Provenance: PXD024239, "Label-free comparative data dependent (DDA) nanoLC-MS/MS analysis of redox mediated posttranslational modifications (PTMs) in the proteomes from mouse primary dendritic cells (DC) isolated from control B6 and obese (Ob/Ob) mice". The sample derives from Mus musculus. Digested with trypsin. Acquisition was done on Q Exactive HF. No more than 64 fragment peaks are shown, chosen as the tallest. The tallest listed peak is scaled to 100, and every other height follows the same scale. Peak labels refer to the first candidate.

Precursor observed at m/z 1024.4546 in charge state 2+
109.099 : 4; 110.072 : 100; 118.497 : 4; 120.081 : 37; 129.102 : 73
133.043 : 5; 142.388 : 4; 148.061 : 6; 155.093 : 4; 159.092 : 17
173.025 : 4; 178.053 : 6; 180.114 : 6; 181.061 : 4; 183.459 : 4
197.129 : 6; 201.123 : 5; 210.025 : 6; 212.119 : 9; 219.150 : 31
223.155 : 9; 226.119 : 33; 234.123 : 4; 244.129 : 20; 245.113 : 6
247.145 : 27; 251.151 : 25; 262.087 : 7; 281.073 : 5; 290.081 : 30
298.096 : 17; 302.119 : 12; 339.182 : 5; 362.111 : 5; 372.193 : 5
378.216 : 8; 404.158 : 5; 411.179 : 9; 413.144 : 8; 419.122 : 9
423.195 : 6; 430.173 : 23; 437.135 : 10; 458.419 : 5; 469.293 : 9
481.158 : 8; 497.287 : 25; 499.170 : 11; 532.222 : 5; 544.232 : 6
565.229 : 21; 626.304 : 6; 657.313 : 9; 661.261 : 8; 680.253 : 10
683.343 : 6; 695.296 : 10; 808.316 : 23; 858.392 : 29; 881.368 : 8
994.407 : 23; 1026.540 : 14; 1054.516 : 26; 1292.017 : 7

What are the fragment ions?
y1 +E = 148.061; y3 +C[Carbamidomethyl]E = 437.135; y4 +K = 565.229; y5 +D = 680.253; y7 +GA = 808.316; b2 +FV = 247.145; b4 +IH = 497.287; b5 +C[Carbamidomethyl] = 657.313; b7 +NS = 858.392; b9 +PV = 1054.516; y3-H2O = 419.122; a2 = 219.150; a4 = 469.293; internal-PV = 197.129; internal-IH-CO = 223.155; internal-DK = 244.129; internal-IH = 251.151; internal-C[Carbamidomethyl]E-CO = 262.087; internal-C[Carbamidomethyl]E = 290.081; internal-HC[Carbamidomethyl] = 298.096; internal-C[Carbamidomethyl]NS = 362.111; internal-DKC[Carbamidomethyl] = 404.158; internal-IHC[Carbamidomethyl] = 411.179; internal-WGAD = 430.173; internal-HC[Carbamidomethyl]NS = 499.170; Imm-H = 110.072; Imm-F = 120.081; Imm-C(cam) = 133.043; Imm-W = 159.092

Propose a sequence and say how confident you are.
1) FVIHC[Carbamidomethyl]NSPVWGADKC[Carbamidomethyl]EE	0.99